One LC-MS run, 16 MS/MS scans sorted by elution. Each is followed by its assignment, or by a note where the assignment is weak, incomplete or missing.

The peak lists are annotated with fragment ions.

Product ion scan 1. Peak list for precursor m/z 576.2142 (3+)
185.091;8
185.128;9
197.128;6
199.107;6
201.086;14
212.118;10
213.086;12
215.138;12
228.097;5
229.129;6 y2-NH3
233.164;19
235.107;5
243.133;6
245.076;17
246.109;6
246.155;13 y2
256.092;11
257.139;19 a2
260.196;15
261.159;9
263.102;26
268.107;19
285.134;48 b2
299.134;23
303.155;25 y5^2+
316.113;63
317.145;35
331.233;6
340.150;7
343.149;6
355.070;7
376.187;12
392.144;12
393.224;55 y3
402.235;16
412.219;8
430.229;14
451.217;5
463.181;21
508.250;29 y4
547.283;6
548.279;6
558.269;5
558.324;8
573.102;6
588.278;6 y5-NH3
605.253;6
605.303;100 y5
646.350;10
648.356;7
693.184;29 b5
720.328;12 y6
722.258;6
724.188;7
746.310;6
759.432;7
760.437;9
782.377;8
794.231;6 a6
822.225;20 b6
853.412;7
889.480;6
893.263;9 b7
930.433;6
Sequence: FHPEEEANDPDFAR, carrying an iron(III) ion in place of three protons (+52.911 Da) at an undetermined site
Conf.: fairly high, 90%
Protein match: Phosphoglycerate kinase (pgk, Q8KAE1)

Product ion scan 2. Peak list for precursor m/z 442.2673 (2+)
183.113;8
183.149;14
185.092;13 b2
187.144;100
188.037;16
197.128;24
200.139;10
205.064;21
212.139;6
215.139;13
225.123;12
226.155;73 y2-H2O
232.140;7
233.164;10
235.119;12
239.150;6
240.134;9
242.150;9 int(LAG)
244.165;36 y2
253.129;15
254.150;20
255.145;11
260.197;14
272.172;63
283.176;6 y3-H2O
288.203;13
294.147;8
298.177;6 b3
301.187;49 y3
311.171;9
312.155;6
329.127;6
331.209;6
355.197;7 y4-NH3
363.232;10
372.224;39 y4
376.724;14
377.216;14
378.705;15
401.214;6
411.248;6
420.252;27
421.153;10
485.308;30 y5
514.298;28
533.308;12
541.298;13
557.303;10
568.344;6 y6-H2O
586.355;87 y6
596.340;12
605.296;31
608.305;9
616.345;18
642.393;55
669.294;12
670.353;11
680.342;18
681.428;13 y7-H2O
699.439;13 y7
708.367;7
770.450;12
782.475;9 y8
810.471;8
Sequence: TT(-h2o)LTLAGPK
Conf.: medium, 65%
Competing matches: T(-h2o)TLTLAGPK - very low, 25%
The doubt is over which residue is modified.
Protein match: DNA-directed RNA polymerase subunit alpha (rpoA, Q8KAJ8)

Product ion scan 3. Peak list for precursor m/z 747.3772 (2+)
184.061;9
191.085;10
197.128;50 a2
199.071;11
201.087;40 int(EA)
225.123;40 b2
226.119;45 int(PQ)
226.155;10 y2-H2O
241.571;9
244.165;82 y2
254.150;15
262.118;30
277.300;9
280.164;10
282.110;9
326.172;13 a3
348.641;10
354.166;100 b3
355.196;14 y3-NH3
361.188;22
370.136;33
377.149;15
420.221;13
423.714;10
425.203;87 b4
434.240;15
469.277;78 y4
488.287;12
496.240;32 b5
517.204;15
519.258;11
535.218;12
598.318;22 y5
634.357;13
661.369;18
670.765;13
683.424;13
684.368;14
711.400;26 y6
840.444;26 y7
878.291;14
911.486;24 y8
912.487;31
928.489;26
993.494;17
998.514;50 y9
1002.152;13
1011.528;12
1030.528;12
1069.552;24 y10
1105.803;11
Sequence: (pyro)-EIEAASAELEPQPK
Conf.: medium, 75%

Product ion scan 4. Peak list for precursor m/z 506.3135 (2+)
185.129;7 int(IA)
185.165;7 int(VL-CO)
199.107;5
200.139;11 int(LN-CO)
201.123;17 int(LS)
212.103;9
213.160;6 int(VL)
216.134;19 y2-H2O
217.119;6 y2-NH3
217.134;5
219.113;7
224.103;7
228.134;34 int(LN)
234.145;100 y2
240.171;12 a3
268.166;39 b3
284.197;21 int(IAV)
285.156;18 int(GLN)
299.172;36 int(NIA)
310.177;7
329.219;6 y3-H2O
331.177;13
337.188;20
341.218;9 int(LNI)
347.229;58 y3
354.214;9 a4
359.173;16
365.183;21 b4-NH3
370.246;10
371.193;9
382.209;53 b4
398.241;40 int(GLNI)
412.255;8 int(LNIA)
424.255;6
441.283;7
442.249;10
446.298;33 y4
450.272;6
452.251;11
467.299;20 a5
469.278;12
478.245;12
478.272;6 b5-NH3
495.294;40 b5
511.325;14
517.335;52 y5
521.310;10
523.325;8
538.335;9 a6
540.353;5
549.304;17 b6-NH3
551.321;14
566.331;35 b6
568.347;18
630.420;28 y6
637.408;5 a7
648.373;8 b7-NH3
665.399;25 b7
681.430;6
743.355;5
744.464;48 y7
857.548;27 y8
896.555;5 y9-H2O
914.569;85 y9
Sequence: PGLNIAVLSK
Conf.: high, 99%
Mass error: +0.0 ppm
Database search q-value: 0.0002
Protein match: succinate dehydrogenase (CT2042, Q8KAV9)
Order taken from the database: S9-K10

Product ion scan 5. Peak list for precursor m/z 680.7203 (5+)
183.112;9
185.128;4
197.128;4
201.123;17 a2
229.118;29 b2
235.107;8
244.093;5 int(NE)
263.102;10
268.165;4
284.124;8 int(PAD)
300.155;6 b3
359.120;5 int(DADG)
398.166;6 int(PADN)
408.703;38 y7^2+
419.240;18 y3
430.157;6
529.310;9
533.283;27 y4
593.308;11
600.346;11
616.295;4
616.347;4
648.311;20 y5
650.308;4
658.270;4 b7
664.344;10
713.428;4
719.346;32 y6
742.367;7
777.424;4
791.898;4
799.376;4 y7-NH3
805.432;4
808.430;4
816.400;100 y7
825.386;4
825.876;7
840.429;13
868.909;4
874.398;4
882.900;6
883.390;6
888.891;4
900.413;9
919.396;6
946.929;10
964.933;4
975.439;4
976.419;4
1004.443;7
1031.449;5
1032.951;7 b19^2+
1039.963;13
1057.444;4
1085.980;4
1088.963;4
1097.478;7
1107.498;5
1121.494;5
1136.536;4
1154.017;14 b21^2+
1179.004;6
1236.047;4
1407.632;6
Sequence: LDADGADIEGSKNENHHFNLEYLPADNPFR via the M+1 peak
Conf.: fairly high, 90%
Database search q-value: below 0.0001
Protein match: Trigger factor (tig, Q8KB57)
Order taken from the database: L1-D2, D4-D7, I8-N19, L20-E21, Y22-L23, P28-R30

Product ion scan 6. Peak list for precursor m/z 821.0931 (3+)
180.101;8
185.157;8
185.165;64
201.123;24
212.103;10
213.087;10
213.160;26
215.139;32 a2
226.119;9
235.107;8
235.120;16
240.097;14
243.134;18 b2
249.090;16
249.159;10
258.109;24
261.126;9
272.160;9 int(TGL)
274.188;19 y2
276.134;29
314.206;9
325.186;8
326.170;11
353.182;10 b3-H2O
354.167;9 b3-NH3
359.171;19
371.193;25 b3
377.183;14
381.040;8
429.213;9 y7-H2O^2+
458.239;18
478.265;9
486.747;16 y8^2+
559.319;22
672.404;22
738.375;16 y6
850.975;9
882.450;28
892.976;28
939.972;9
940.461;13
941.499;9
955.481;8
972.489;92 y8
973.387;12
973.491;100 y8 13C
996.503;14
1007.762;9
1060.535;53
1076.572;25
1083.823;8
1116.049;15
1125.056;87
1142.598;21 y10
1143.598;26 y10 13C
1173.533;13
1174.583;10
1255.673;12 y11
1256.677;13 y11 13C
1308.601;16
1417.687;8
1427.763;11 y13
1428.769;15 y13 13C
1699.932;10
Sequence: LEQEIM(ox)TGLATLGIPHSTFEVR via the M+3 peak
Conf.: fairly high, 90%
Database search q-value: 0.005
Protein match: DNA repair protein RecN (recN, Q8KC12)
Order taken from the database: L1-E2, E4-L9, A10-T11, G13-I14, P15-H16, S17-E20, V21-R22

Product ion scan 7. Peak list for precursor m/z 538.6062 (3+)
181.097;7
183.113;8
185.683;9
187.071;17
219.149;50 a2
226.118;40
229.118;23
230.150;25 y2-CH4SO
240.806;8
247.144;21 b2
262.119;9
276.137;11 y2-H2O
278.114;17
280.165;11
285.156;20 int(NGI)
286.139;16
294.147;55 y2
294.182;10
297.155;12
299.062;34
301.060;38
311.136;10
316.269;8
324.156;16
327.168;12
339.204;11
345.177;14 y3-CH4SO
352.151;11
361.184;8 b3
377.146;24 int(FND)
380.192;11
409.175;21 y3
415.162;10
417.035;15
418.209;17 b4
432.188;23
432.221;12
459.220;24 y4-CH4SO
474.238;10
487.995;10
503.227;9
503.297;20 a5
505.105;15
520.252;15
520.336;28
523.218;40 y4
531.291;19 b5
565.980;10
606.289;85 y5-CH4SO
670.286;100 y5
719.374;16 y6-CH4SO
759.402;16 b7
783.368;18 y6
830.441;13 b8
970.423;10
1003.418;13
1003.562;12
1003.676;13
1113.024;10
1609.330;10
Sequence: FVNGILDAIFNDM(ox)K via the M+1 peak
Conf.: high, 99%
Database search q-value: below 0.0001
Protein match: Transcription antitermination protein NusB (nusB, Q8KBS4)
Order taken from the database: F1-V2, L6-D7, M13-K14

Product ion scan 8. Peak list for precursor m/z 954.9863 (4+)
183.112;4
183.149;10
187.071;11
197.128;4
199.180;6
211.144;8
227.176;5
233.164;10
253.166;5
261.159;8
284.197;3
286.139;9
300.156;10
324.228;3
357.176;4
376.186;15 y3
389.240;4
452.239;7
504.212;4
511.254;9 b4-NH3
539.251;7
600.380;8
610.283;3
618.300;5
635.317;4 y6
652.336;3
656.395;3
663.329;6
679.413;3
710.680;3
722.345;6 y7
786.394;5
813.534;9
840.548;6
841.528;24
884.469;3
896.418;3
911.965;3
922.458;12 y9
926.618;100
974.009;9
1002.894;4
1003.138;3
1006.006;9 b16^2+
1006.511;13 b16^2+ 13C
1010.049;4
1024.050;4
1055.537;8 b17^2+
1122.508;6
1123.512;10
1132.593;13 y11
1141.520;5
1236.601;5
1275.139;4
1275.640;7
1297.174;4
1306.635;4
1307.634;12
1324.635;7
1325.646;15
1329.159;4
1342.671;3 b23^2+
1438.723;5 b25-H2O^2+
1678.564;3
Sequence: ERELFTFRPGQFLM(ox)LEVPGYGEAPISISSATSNR via the M+1 peak
Conf.: low, 55%
Competing matches: ERELFTFRP(ox)GQFLMLEVPGYGEAPISISSATSNR via the M+1 peak - very low, 5%
The doubt is over which residue is modified.

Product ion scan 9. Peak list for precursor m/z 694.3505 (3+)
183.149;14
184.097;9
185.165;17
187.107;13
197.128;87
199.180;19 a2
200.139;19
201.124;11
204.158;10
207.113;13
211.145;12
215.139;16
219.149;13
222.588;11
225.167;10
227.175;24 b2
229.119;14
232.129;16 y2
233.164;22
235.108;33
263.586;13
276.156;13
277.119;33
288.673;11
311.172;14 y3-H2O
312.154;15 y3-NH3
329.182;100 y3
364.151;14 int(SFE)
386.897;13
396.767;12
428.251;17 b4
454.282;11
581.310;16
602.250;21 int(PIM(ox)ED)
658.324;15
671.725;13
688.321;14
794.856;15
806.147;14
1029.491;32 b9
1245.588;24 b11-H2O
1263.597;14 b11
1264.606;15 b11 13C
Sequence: LLSNPIM(ox)EDFSFELVPVN via the M+1 peak
Conf.: fairly high, 90%
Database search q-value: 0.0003
Protein match: Phosphoribosylformylglycinamidine synthase subunit PurS (purS, Q8KCS4)
Order taken from the database: S3-N4, P5-D9, F10-S11, F12-V15, V17-N18

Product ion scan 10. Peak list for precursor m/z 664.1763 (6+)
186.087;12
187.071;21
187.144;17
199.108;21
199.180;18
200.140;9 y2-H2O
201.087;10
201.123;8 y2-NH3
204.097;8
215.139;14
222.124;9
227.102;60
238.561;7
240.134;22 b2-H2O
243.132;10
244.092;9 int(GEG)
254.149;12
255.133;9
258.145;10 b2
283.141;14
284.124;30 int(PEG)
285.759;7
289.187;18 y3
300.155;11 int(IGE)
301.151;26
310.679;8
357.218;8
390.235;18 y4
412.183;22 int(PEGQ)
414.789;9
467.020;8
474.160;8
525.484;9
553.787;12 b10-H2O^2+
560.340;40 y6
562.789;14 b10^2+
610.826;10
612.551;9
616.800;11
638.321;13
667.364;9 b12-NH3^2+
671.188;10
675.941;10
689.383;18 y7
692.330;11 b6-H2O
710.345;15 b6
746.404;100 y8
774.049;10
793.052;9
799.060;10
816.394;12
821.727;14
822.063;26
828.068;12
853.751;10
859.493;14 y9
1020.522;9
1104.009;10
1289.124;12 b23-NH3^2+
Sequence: EKVESHPFAVLIGEFDHYGHTSLLPEGQIGEGITAAK via the M+3 peak
Conf.: fairly high, 90%
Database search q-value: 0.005
Protein match: Uncharacterized protein (CT2131, Q8KAM5)
Order taken from the database: E1-K2, V3-H6, P7-V10, L11-Q28, G32-I33, A35-K37

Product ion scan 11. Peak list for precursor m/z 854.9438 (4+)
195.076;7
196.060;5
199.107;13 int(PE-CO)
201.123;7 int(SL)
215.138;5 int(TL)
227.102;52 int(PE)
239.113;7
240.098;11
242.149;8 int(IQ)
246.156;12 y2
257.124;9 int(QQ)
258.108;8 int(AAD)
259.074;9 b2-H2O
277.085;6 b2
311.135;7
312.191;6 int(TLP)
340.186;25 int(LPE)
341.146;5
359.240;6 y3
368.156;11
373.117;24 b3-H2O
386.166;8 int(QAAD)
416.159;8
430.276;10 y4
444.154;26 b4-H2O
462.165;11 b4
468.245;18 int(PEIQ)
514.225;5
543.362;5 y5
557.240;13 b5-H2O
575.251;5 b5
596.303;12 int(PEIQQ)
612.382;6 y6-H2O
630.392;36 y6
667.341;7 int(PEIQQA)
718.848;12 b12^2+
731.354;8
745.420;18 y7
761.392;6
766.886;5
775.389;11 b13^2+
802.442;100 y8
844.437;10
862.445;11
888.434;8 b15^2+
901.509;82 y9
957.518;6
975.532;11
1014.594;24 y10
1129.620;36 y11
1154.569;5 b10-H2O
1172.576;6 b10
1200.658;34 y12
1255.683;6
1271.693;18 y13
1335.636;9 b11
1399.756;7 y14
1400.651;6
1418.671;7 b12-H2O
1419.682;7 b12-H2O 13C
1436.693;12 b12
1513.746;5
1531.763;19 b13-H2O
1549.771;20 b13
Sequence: EM(ox)NAIILAHYYTLPEIQQAADIVGDSLALAR via the M+1 peak
Conf.: fairly high, 95%
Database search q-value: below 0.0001
Protein match: Quinolinate synthase (nadA, Q8KEW2)
Order taken from the database: E1-M2, N3-A4, I6-Y10, P14-E15, I16-Q17, A30-R31

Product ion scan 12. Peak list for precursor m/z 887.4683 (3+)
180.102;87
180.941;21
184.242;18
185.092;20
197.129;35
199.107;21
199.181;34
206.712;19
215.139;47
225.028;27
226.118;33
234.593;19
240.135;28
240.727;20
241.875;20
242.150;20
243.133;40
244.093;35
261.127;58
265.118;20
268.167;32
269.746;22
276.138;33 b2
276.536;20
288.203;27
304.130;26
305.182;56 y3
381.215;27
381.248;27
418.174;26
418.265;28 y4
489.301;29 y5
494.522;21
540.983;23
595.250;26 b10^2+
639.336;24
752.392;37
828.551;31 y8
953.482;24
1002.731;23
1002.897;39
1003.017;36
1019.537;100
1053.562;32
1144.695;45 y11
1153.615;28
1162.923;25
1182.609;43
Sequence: M(ox)KQN(deam)FDTSYGLTLSQTLLLALTGK
Conf.: low, 60%
Competing matches: M(ox)KQ(deam)NFDTSYGLTLSQTLLLALTGK - very low, 20%; M(ox)KQNFDTSYGLTLSQTLLLALTGK via the M+1 peak - very low, 5%
Either deamidation, or the instrument picked a heavier isotope.
Protein match: Adenylosuccinate lyase (purB, Q8KDQ6)

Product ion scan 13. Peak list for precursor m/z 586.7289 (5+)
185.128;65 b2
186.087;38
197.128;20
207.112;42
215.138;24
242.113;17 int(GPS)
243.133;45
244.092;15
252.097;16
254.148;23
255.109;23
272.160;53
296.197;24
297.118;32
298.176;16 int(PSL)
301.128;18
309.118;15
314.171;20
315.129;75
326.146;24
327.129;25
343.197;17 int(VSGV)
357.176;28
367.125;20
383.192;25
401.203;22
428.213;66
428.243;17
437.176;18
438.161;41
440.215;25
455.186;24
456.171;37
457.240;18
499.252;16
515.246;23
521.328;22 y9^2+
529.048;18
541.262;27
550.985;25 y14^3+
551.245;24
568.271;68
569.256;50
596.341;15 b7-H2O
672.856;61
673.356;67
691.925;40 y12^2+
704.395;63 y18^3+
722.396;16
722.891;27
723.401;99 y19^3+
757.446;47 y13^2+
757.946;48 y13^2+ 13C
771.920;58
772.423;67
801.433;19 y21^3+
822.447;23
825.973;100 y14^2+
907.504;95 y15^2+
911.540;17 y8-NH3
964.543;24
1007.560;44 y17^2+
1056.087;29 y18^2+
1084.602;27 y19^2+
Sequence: IAVSGVSFGPSLYHMLEVLGKEAVLRR via the M+1 peak
Conf.: fairly high, 90%
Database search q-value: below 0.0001
Protein match: Glutamate--tRNA ligase (gltX, Q9F724)
Order taken from the database: I1-A2, V3-V6, S7-F8, S11-L12, L16-V18, L19-R27

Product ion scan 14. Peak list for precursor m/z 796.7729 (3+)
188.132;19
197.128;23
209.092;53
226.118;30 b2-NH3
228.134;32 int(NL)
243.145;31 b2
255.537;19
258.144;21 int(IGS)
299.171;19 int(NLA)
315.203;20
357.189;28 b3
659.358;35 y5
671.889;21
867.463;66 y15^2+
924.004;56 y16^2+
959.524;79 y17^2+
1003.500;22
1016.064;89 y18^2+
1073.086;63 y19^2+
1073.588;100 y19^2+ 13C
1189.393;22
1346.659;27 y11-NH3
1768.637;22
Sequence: NKNLAIGSLIEALLYDAQRER via the M+1 peak
Conf.: fairly high, 90%
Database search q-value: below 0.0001
Protein match: Oxidoreductase, FAD-binding (CT1139, Q8KDB5)
Order taken from the database: N1-K2, G7-D16, A17-R21

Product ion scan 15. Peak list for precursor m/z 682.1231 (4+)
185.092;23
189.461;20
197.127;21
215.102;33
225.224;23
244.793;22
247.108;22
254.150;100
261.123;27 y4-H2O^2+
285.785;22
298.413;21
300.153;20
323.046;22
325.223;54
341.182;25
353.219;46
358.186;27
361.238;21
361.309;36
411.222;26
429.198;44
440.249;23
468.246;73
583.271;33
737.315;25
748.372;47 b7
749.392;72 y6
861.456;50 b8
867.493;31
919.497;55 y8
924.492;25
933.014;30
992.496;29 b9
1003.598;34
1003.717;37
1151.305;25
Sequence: TGRVYGNLMNLLTIMKGLPLSYNR via the M+1 peak
Conf.: low, 60%

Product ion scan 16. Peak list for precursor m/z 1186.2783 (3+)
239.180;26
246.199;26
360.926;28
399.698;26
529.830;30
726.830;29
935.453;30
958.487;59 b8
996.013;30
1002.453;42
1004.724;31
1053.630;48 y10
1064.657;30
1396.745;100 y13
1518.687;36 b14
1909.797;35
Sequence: KEIEDVIMSSGEEAISSLQIPDMPAEIVNLIGK via the M+1 peak
Conf.: low, 60%

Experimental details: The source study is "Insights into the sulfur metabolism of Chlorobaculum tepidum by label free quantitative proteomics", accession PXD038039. The sample analysed here came from Chlorobaculum tepidum TLS. Sample conditions: material: whole cell lysate; time: 40 hours post incubation. Proteins were subjected to digestion with trypsin. The fragments were produced by HCD.